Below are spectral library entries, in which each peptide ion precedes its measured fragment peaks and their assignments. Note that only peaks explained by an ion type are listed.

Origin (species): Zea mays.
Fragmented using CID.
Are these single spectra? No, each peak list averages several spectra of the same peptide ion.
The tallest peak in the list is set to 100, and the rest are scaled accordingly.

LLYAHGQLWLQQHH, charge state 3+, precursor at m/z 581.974
293.13	20	y2
383.19	18	b7-H2O^2+
549.24	88	y4
573.78	20	y9^2+
642.31	37	y10^2+
662.33	100	y5
677.83	21	y11^2+
759.36	51	y12^2+
783.40	45	b7
786.40	17	b13-NH3^2+
815.89	23	y13^2+
816.40	44	y13^2+ isotope
848.40	55	y6
896.49	59	b8
961.49	25	y7
1082.57	30	b9
1146.56	23	y9
Confidence: confident